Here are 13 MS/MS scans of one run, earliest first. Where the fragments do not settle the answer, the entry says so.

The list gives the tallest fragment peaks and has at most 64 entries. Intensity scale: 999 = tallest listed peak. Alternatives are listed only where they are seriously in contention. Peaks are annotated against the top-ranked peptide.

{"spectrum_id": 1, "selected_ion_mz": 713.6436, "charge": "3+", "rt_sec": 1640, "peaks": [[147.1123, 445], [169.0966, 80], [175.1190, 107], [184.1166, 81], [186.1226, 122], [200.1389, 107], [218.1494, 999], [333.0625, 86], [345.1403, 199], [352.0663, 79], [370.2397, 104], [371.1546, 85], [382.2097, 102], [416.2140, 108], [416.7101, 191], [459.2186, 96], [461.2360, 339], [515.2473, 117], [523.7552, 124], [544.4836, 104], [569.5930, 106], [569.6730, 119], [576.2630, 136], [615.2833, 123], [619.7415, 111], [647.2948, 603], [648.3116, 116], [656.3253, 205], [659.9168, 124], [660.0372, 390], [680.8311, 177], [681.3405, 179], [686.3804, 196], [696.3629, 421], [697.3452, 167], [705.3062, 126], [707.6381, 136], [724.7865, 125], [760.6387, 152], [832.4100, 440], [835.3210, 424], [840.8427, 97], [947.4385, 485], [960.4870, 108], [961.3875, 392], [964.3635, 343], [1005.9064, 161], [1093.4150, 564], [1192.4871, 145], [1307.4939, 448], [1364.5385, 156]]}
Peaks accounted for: none made
Putative peptide: unidentified

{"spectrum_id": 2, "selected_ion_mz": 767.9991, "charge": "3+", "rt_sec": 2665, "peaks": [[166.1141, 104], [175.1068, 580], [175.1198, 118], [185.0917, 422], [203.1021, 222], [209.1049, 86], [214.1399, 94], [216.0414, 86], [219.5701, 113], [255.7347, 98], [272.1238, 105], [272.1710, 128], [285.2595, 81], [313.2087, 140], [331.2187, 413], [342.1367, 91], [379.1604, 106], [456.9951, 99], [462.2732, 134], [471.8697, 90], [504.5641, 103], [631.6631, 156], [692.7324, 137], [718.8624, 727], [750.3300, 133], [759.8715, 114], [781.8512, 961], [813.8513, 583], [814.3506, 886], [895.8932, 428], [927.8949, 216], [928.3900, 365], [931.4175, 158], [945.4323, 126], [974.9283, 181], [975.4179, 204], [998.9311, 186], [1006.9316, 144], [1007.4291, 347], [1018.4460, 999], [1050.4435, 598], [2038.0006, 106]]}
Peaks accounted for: none made
Putative peptide: none found

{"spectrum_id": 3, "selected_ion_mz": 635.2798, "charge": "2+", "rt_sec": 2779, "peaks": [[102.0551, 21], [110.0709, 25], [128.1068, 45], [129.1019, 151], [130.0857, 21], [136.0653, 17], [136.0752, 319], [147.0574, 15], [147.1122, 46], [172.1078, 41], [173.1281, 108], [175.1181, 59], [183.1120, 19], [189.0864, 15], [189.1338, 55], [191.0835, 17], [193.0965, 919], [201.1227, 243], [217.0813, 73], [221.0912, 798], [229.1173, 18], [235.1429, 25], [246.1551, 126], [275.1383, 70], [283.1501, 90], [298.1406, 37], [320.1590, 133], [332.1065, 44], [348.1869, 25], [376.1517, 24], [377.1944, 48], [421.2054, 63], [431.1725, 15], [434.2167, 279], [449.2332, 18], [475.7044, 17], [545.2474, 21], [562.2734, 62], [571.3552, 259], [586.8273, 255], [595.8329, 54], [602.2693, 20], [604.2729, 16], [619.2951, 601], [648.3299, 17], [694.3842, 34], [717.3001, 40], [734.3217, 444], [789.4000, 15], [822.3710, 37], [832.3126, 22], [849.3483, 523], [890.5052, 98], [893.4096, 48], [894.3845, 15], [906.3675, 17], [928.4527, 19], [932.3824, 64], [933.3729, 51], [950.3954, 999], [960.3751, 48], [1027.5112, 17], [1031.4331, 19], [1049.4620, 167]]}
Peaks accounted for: y9+ = 950.3954, a2+ = 193.0965, b2+ = 221.0912, y6+ = 619.2951, y8+ = 849.3483, y7+ = 734.3217, imm Y = 136.0752, y4+ = 434.2167, VT internal = 201.1227, y10+ = 1049.4620, b3+ = 320.1590, y2+ = 246.1551, VT-CO internal = 173.1281, TD internal = 217.0813, y9-H2O+ = 932.3824, b4+ = 421.2054, y5+ = 562.2734, y1+ = 189.1338, y9-NH3+ = 933.3729, y3+ = 377.1944, TDD internal = 332.1065, y1-NH3+ = 172.1078, y7-NH3+ = 717.3001, y5-NH3+ = 545.2474, y6-NH3+ = 602.2693, VT-H2O internal = 183.1120, y9++ = 475.7044, TD-CO internal = 189.0864, VTDD internal = 431.1725
Putative peptide: GYVTDDGQGMGR(+14.02)
Estimated confidence: 90%
Chemical formula: C51H80N16O20S
Monoisotopic mass: 1268.5455 Da
Explained intensity: 79%
Bonds covered: 10 of 11

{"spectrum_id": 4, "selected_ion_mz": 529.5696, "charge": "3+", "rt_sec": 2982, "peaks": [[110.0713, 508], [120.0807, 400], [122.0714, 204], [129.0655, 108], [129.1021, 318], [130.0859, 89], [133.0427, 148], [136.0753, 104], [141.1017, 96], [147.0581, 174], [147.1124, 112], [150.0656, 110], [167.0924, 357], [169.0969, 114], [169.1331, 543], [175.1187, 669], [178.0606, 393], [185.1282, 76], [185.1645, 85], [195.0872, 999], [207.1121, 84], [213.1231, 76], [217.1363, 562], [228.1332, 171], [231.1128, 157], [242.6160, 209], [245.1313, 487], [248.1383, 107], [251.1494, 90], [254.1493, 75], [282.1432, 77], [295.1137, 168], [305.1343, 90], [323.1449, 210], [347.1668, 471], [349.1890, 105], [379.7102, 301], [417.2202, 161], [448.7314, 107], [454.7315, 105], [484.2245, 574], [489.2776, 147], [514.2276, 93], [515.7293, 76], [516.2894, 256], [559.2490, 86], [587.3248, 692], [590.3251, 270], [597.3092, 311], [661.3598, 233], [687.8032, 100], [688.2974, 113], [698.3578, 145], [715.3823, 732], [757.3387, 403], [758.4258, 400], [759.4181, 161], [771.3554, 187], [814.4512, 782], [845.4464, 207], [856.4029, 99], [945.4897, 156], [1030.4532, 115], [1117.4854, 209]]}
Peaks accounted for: b2+ = 195.0872, y1+ = 175.1187, y4+ = 484.2245, imm H = 110.0713, y3+ = 347.1668, y6+ = 757.3387, imm F = 120.0807, a2+ = 167.0924, y5+ = 597.3092, b3+ = 323.1449, y9+ = 1117.4854, y4++ = 242.6160, imm C(cam) = 133.0427, y8+ = 1030.4532, y11-NH3++ = 688.2974, y11-H2O++ = 687.8032, y7+ = 856.4029, b3-H2O+ = 305.1343, y9++ = 559.2490, y8++ = 515.7293
Putative peptide: GHQFSC(+71.04)VC(+57.02)LHGDR
Estimated confidence: 90%
Chemical formula: C65H99N23O20S2
Monoisotopic mass: 1585.6878 Da
Explained intensity: 39%
Bonds covered: 10 of 12

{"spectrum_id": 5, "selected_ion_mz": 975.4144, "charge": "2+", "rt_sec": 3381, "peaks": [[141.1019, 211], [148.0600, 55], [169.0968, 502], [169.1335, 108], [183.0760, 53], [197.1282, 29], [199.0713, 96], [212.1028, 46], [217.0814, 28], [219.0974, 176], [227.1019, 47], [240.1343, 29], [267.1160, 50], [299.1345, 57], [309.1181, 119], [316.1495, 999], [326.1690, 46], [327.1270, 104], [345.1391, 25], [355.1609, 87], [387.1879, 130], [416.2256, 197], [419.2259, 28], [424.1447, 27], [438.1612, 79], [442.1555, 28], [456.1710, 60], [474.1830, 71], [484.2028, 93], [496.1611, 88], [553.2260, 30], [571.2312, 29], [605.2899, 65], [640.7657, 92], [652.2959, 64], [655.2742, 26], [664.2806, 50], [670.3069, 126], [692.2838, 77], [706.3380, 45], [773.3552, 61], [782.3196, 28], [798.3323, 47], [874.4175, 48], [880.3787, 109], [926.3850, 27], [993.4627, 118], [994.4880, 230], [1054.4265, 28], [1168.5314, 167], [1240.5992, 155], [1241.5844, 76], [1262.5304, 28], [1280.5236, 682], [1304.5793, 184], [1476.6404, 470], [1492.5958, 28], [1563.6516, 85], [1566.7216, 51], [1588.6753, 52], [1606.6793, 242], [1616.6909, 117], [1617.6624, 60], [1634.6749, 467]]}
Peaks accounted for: y3+ = 316.1495, y12+ = 1280.5236, AP internal = 169.0968, y14+ = 1476.6404, b16+ = 1634.6749, a16+ = 1606.6793, AP-CO internal = 141.1019, y2+ = 219.0974, y4+ = 387.1879, b7+ = 670.3069, PV-CO internal = 169.1335, b4-H2O+ = 327.1270, SE-H2O internal = 199.0713, EQE(+21.98)S internal = 496.1611, PEQ internal = 355.1609, b15+ = 1563.6516, b5+ = 474.1830, b7-H2O+ = 652.2959, b5-H2O+ = 456.1710, b16-NH3+ = 1617.6624, y1+ = 148.0600, b2-H2O+ = 183.0760, y15-NH3+ = 1588.6753, EP internal = 227.1019, EPV internal = 326.1690, b6-H2O+ = 553.2260, AAP internal = 240.1343, PV internal = 197.1282, b6+ = 571.2312, SE internal = 217.0814, y10+ = 1054.4265, b14+ = 1492.5958, b4+ = 345.1391
Putative peptide: EAGSEPVPEQESTEAAPAE, carrying a sodium ion in place of a proton (+21.982 Da) at an undetermined site
Estimated confidence: 90%

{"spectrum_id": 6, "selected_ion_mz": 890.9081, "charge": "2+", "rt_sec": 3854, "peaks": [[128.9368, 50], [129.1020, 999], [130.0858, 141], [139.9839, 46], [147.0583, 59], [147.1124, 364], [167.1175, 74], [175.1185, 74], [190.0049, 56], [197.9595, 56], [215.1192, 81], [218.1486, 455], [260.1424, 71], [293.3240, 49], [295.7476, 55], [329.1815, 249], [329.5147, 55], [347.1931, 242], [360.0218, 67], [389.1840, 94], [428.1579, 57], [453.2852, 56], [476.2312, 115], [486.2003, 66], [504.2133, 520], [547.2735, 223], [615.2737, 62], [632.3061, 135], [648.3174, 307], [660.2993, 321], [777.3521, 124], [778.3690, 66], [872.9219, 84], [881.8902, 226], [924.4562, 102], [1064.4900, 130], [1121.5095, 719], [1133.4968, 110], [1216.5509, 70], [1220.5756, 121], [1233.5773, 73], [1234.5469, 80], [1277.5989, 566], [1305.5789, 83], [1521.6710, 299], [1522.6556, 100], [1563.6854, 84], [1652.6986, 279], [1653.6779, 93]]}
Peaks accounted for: y1-H2O+ = 129.1020, y10+ = 1121.5095, y12+ = 1277.5989, b4+ = 504.2133, y2+ = 218.1486, y1+ = 147.1124, b6+ = 660.2993, y6+ = 648.3174, y14+ = 1521.6710, y15+ = 1652.6986, y3-H2O+ = 329.1815, y3+ = 347.1931, precursor-H2O++ = 881.8902, y5+ = 547.2735, y1-NH3+ = 130.0858, a6+ = 632.3061, y9+ = 1064.4900, y7+ = 777.3521, y11+ = 1220.5756, y4+ = 476.2312, b10+ = 1133.4968, b3+ = 389.1840, b14+ = 1563.6854, b12+ = 1305.5789, b11+ = 1234.5469, b2+ = 260.1424, b11-H2O+ = 1216.5509, b4-H2O+ = 486.2003
Putative peptide: KMEDGVGC(+71.04)LETAEEAK
Estimated confidence: 75%
Alternatives: something unlisted (25%)

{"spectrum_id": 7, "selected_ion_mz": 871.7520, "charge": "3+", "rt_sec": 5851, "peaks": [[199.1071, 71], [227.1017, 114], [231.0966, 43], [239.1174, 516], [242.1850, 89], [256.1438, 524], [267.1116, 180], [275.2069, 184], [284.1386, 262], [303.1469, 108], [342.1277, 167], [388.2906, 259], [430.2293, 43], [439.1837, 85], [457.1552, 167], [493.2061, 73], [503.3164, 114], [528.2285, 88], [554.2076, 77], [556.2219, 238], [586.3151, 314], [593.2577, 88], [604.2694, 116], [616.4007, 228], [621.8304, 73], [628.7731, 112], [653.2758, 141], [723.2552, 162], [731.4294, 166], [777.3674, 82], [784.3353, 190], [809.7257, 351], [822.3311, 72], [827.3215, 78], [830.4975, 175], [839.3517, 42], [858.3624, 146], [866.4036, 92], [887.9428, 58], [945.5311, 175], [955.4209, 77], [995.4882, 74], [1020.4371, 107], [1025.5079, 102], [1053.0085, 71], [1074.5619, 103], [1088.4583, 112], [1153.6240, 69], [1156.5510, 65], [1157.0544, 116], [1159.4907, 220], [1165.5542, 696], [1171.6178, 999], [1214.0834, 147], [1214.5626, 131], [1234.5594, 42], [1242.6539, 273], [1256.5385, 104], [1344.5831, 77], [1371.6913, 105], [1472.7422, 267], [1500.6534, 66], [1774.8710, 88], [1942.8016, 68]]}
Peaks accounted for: y10+ = 1171.6178, y20++ = 1165.5542, a2+ = 256.1438, y21+++ = 809.7257, y10++ = 586.3151, y11+ = 1242.6539, y13+ = 1472.7422, b2+ = 284.1386, y3+ = 388.2906, PEDDV internal = 556.2219, y5+ = 616.4007, y2+ = 275.2069, y8+ = 945.5311, y7+ = 830.4975, PEDD internal = 457.1552, PED internal = 342.1277, y6+ = 731.4294, y21++ = 1214.0834, PPEDDV internal = 653.2758, y20-NH3++ = 1157.0544, y4+ = 503.3164, PE internal = 227.1017, C(+71.04)K internal = 303.1469, y12+ = 1371.6913, y9+ = 1074.5619, LK internal = 242.1850, y15+ = 1774.8710, PPED internal = 439.1837, y20+++ = 777.3674, PPEDD internal = 554.2076, y11++ = 621.8304, PE-CO internal = 199.1071, y20-H2O++ = 1156.5510, y15++ = 887.9428, KTEA internal = 430.2293, TE internal = 231.0966, b7+ = 839.3517
Putative peptide: WPPEDDVC(+71.04)KTEAPEDVDLDLKK
Estimated confidence: 70%
Alternatives: something unlisted (30%)

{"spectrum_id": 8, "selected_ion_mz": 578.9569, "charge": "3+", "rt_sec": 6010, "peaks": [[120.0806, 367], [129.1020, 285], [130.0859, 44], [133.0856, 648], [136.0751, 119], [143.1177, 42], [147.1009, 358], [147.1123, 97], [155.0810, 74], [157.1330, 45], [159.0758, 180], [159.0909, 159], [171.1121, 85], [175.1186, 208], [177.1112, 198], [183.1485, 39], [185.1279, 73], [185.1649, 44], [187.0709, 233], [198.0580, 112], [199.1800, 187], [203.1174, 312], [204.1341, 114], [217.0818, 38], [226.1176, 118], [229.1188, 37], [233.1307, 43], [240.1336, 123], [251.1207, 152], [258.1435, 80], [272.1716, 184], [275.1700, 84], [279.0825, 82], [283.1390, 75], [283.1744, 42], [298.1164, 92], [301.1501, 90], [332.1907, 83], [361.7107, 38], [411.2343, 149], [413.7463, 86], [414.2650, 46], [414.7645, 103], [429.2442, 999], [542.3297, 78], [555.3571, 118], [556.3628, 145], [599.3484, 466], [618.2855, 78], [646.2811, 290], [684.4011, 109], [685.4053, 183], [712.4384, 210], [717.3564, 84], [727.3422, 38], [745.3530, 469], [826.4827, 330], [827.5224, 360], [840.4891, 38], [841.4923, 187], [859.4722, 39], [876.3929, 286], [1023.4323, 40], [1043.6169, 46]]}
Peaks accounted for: none made
Putative peptide: no peptide assigned

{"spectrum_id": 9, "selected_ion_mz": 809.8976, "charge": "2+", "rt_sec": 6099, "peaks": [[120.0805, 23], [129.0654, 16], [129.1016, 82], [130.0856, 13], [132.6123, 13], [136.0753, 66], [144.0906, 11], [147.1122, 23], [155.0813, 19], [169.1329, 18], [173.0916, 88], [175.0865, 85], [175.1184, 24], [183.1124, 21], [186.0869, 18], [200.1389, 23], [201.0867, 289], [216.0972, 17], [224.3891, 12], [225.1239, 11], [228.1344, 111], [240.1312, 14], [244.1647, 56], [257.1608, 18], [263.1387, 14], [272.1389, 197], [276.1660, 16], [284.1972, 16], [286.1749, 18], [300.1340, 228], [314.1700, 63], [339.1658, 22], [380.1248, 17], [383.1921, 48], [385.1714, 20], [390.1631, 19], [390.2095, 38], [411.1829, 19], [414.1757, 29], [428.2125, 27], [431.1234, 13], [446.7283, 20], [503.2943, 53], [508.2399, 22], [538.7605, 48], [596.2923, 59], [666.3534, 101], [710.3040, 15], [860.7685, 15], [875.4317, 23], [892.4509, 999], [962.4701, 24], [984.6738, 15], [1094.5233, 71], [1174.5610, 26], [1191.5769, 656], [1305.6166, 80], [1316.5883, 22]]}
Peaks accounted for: y7+ = 892.4509, y9+ = 1191.5769, b2+ = 201.0867, PW(+15.99) internal = 300.1340, PW(+15.99)-CO internal = 272.1389, LN internal = 228.1344, y5+ = 666.3534, a2+ = 173.0916, y10+ = 1305.6166, y8+ = 1094.5233, imm Y = 136.0753, b3+ = 314.1700, y9++ = 596.2923, y4+ = 503.2943, y8-H2O++ = 538.7605, y3+ = 390.2095, NPW(+15.99) internal = 414.1757, b4+ = 428.2125, y1+ = 175.1184, y7-NH3+ = 875.4317, LN-CO internal = 200.1389, b5-NH3+ = 508.2399, y7++ = 446.7283, b4-NH3+ = 411.1829, PEY internal = 390.1631, a3+ = 286.1749, NT internal = 216.0972, y2+ = 276.1660
Putative peptide: AELNPW(+15.99)PEYINTR
Estimated confidence: 75%
Alternatives: something unlisted (25%)

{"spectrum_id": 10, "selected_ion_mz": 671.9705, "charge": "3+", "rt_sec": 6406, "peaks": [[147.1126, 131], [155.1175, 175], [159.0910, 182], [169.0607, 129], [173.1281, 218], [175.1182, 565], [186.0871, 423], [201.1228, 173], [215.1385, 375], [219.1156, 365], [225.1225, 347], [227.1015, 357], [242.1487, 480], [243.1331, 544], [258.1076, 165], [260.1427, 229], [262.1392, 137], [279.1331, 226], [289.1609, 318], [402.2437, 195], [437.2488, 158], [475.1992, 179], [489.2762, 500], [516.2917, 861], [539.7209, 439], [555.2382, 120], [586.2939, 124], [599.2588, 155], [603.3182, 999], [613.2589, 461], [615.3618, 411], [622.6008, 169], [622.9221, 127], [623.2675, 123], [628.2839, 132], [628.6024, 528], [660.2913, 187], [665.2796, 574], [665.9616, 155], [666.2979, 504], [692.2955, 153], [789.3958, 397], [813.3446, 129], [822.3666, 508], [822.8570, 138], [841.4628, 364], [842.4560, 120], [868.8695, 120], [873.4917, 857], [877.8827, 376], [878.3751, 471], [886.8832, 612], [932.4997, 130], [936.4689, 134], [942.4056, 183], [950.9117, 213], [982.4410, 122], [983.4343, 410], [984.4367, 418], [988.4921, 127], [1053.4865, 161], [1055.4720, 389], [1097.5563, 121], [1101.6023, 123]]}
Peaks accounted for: y6+ = 603.3182, y15++ = 886.8832, y11++ = 665.2796, y1+ = 175.1182, y14++ = 822.3666, precursor-NH3+++ = 666.2979, y5+ = 489.2762, b2+ = 242.1487, y15-NH3++ = 878.3751, b10++ = 613.2589, b9++ = 539.7209, y7+ = 789.3958, y15-H2O++ = 877.8827, EP internal = 227.1015, b2-NH3+ = 225.1225, y3+ = 289.1609, SL-CO internal = 173.1281, y16++ = 950.9117, y4+ = 402.2437, y16-NH3++ = 942.4056, imm W = 159.0910, b8++ = 475.1992, SL internal = 201.1228, QE internal = 258.1076, precursor-H2O+++ = 665.9616, y8+ = 936.4689, y14-H2O++ = 813.3446, y6-NH3+ = 586.2939
Putative peptide: IQEGKEPEEFWNSLGGR and a calcium ion in place of two protons (+37.947 Da), position not fixed by the fragments
Estimated confidence: 90%

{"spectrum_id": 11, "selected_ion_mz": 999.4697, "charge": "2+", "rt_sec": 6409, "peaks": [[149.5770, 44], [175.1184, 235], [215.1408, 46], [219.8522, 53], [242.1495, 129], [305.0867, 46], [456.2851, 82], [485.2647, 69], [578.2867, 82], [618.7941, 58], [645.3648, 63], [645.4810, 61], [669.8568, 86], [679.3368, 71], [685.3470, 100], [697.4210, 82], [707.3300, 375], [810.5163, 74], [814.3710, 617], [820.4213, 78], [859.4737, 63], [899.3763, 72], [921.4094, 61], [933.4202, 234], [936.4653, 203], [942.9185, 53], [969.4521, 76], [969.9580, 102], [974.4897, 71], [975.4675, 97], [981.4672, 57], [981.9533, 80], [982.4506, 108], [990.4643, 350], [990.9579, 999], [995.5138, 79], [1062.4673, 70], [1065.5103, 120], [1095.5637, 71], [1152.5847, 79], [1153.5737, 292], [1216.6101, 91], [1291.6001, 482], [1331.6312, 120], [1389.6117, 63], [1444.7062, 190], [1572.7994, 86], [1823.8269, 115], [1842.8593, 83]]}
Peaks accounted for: precursor-NH3++ = 990.9579, y11+ = 1291.6001, b6+ = 707.3300, precursor-H2O++ = 990.4643, y1+ = 175.1184, b8+ = 933.4202, y8+ = 936.4653, b2+ = 242.1495, y9+ = 1065.5103, b16+ = 1823.8269, b5+ = 578.2867, a6+ = 679.3368, b9+ = 1062.4673, y16++ = 942.9185
Putative peptide: IQEGKEPEEFWNSLGGR plus a sodium ion in place of a proton (+21.982 Da), site not determined
Estimated confidence: 40%
Alternatives: something unlisted (60%)

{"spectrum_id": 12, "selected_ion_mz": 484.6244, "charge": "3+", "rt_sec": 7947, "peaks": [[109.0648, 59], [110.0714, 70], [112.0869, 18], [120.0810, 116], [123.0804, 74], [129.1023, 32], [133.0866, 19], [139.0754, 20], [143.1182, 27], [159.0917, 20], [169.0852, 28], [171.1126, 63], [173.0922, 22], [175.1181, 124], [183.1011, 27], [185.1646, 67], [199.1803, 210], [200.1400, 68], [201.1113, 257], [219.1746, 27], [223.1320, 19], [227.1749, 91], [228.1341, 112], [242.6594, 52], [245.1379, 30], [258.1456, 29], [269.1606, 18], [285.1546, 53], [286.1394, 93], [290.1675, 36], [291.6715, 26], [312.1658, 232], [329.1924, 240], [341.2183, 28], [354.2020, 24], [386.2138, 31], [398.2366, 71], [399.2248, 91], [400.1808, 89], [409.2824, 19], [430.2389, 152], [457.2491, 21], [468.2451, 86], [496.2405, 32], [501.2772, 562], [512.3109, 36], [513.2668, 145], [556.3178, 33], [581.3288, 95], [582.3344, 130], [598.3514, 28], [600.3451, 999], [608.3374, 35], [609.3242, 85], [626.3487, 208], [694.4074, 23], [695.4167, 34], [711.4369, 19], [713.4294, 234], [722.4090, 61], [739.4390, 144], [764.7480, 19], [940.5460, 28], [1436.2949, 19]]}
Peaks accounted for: y6+ = 600.3451, y5+ = 501.2772, y3+ = 329.1924, y7+ = 713.4294, y3-NH3+ = 312.1658, a2+ = 199.1803, b6+ = 626.3487, y4+ = 430.2389, b7+ = 739.4390, y6-H2O+ = 582.3344, y1+ = 175.1181, IN internal = 228.1341, LN(+0.98)G internal = 286.1394, b2+ = 227.1749, b4+ = 399.2248, N(+0.98)GIN internal = 400.1808, b6-NH3+ = 609.3242, GINI internal = 398.2366, IN-CO internal = 200.1400, GI internal = 171.1126, b7-NH3+ = 722.4090, GIN internal = 285.1546, b5+ = 512.3109, b6-H2O+ = 608.3374, y7-H2O+ = 695.4167, INI internal = 341.2183, a6+ = 598.3514, y9+ = 940.5460, GI-CO internal = 143.1182, y6-H2O++ = 291.6715, AT internal = 173.0922, a7+ = 711.4369, imm R-NH3 = 112.0869
Putative peptide: LLN(+0.98)GINIIVATPGR
Estimated confidence: 85%
Alternatives: something unlisted (15%)
Chemical formula: C65H114N18O19
Monoisotopic mass: 1450.8508 Da
Explained intensity: 74%
Bonds covered: 10 of 13

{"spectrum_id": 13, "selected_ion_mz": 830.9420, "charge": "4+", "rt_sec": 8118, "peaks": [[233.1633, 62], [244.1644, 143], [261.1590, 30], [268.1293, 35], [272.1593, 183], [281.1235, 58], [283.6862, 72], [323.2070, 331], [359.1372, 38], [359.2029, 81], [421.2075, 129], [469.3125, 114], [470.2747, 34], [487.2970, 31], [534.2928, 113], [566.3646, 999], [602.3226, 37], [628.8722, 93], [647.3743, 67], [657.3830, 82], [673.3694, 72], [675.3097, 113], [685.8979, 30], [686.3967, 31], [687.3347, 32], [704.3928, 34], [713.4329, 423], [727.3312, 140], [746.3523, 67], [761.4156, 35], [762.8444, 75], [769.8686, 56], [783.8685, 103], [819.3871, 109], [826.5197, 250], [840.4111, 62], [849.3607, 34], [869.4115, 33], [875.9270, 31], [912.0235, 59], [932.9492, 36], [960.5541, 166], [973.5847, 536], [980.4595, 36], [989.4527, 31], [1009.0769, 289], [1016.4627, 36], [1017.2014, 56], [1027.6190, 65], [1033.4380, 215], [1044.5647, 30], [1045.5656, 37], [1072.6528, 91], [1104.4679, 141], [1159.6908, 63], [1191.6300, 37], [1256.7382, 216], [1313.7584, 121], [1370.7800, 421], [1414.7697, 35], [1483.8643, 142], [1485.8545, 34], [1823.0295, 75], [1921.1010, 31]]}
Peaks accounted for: y5+ = 566.3646, y8+ = 973.5847, y6+ = 713.4329, y13+ = 1370.7800, PPK internal = 323.2070, y19++ = 1009.0769, y7+ = 826.5197, y11+ = 1256.7382, b3+ = 272.1593, y18++ = 960.5541, y2+ = 244.1644, y14+ = 1483.8643, PPPE internal = 421.2075, y12+ = 1313.7584, y4+ = 469.3125, PSTC(+57.02)SK(+14.02) internal = 675.3097, PPPEL internal = 534.2928, y11++ = 628.8722, y9+ = 1072.6528, y12++ = 657.3830, y17+ = 1823.0295, y5++ = 283.6862, PPPELL internal = 647.3743, y10+ = 1159.6908, FI-CO internal = 233.1633, y17++ = 912.0235, y28+++ = 1017.2014, PTC(+57.02) internal = 359.1372, FPPK internal = 470.2747, y13++ isotope = 686.3967, y8++ = 487.2970, FI internal = 261.1590, y13++ = 685.8979
Putative peptide: TVAPSTC(+57.02)SK(+14.02)PTC(+57.02)PPPELLGGPSVFIFPPKPK
Estimated confidence: 80%
Alternatives: something unlisted (20%)

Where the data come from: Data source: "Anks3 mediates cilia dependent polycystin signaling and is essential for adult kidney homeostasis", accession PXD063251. The sample comes from Mus musculus. Experimental condition: strain: Pkd1 flox/flox; Pax8rtTA; TetOCre; material: primary kidney cell culture; extract: anti-Anks3 immunoprecipitate, 75 kDa gel band. The sample was digested using trypsin. Acquisition was done on Q Exactive Plus.